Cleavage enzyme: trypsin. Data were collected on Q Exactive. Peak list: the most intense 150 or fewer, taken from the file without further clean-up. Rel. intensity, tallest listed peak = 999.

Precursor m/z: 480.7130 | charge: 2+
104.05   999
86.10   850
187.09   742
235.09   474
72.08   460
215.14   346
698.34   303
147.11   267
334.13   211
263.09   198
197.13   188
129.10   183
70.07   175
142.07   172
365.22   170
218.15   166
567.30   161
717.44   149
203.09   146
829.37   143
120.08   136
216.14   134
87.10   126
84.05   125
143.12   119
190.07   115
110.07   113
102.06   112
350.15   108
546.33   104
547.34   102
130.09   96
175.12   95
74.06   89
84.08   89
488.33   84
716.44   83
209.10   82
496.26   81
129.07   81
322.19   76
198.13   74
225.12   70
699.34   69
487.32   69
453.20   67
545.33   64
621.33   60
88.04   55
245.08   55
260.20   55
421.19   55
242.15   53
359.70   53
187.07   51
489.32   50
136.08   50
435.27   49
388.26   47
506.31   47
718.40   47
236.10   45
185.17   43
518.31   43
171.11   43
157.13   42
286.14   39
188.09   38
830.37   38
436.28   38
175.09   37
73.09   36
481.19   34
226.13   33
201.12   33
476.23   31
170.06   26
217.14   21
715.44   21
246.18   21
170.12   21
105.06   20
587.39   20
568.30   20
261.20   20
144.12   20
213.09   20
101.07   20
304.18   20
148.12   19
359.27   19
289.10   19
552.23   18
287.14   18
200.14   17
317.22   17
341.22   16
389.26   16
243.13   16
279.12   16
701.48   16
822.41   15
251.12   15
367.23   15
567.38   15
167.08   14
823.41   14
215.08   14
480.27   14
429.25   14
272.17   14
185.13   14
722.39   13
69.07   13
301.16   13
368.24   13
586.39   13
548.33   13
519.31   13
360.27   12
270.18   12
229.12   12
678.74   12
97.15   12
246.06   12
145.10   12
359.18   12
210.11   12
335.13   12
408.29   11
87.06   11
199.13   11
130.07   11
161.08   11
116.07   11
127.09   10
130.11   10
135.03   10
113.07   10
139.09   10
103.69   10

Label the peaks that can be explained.
104.05 = immonium M; 235.09 = a2; 698.34 = y6; 147.11 = y1; 334.13 = internal MMA; 263.09 = b2; 129.10 = y1-H2O; 365.22 = y3; 218.15 = y2; 567.30 = y5; 829.37 = y7; 120.08 = immonium F; 350.15 = internal AMF; 130.09 = y1-NH3; 84.08 = immonium K-NH3; 496.26 = y4; 699.34 = y6 M+1; 245.08 = b2-H2O; 421.19 = internal AMFA; 236.10 = a2 M+1; 830.37 = y7 M+1; 481.19 = internal MAMF; 201.12 = y2-NH3; 105.06 = immonium M M+1; 568.30 = y5 M+1; 148.12 = y1 M+1; 200.14 = y2-H2O; 335.13 = internal MMA M+1; 130.11 = y1-H2O M+1

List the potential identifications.
MMMAMFAK
Match probability: 0.99

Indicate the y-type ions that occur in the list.
y1, y2, y3, y4, y5, y6 and y7.

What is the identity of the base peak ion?
At m/z 104.05 the ion is immonium M, which denotes the immonium ion of methionine.

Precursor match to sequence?
The theoretical m/z is 480.7123, which gives an error of +1.4 ppm.

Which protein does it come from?
DUF2125 domain-containing protein (Pden_2686, A1B5H9), residues 480 to 487.